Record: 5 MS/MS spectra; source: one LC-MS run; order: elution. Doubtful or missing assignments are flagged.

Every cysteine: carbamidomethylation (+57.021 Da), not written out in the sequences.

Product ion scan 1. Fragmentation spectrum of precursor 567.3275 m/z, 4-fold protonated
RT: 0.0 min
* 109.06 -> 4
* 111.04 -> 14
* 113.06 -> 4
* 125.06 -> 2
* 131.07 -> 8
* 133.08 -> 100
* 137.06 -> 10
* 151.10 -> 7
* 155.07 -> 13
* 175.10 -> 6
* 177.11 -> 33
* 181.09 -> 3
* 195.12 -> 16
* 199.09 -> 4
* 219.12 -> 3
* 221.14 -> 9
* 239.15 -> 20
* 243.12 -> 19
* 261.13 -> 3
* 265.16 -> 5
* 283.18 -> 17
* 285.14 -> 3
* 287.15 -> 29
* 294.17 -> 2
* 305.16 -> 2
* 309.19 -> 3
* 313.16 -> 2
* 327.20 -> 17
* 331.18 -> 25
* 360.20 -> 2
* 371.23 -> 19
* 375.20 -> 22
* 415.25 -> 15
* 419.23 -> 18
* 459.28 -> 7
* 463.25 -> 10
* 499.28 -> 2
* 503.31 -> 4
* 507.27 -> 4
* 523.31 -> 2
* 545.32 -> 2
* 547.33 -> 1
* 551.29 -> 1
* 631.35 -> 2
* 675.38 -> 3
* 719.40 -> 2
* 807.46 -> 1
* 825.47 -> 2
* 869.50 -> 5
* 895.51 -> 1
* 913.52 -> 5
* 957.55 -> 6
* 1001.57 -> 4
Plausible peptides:
1. VPRPPPPPVRPASPVYAAGRGK | 0.35
Measured neutral mass: 2265.281 Da
Marked peaks: 957.55 (y19++), 547.33 (b5), 371.23 (b7++), 265.16 (b5-H2O++)

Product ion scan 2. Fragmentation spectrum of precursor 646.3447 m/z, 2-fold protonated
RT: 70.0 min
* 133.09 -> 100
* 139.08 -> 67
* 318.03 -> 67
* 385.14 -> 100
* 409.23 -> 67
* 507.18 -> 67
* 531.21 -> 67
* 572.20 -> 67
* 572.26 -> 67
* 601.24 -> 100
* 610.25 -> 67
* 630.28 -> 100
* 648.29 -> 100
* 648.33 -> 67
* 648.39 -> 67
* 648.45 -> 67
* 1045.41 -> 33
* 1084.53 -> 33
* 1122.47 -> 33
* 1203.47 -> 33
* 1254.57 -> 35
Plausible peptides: unidentified
Measured neutral mass: 1290.675 Da

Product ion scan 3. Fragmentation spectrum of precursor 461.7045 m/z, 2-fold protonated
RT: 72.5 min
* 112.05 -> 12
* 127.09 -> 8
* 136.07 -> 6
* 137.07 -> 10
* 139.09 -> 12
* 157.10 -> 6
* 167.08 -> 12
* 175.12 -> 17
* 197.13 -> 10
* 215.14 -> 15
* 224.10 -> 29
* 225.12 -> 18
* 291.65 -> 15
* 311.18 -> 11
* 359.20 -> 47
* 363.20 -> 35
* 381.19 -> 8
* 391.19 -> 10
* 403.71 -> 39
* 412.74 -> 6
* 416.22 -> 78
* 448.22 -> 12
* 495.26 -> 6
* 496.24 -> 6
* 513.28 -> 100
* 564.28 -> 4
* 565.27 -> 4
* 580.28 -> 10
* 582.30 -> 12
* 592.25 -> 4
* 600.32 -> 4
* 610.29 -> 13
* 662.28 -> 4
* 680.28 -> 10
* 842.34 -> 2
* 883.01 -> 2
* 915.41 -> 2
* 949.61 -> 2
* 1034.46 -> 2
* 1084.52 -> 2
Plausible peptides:
1. ELS[Phospho]PGPSR | 0.95
Formula: C35H60N11O16P
Mass error: -1.4 ppm
Measured neutral mass: 921.394 Da
Order taken from the database: E1-L2, P6-S7
Marked peaks: 175.12 (y1), 359.20 (y3), 416.22 (y4), 513.28 (y5), 680.28 (y6), 495.26 (y5-H2O), 582.30 (y6-H3PO4), 291.65 (y6-H3PO4++), 225.12 (b2-H2O), 215.14 (a2)

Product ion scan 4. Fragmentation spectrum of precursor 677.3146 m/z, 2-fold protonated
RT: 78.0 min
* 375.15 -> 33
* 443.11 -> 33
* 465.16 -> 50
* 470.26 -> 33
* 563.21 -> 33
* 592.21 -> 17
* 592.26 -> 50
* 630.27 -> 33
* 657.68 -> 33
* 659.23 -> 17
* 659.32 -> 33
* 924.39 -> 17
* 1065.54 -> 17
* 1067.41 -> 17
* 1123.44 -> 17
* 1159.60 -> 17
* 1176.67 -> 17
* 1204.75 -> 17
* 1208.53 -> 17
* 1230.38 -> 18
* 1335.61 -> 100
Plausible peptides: not identified
Measured neutral mass: 1352.615 Da

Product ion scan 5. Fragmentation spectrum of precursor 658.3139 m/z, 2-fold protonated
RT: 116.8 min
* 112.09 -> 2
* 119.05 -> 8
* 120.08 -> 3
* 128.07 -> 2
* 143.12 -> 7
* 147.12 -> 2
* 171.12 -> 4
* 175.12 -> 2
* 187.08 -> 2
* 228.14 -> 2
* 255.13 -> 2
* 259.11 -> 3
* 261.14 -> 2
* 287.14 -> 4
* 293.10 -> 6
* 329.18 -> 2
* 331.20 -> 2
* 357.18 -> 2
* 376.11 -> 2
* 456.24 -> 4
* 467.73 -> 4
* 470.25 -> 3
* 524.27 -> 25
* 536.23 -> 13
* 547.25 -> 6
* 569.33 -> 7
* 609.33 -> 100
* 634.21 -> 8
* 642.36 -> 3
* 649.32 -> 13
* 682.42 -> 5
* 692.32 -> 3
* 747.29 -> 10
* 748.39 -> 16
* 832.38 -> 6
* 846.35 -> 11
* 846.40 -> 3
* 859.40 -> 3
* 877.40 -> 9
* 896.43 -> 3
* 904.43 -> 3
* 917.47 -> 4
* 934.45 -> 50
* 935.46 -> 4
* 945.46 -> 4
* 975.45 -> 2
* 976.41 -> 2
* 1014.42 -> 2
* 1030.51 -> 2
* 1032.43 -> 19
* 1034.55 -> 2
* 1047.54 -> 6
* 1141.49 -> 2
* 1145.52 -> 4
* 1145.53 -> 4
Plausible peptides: unassigned
Measured neutral mass: 1314.613 Da

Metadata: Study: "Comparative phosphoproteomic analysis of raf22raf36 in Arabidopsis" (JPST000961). The sample was taken from Arabidopsis thaliana. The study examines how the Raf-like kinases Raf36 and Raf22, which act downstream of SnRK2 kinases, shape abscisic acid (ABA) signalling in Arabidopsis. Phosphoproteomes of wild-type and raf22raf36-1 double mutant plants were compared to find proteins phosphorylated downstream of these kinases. The digestion used trypsin. Mass spectrometer: TripleTOF 5600.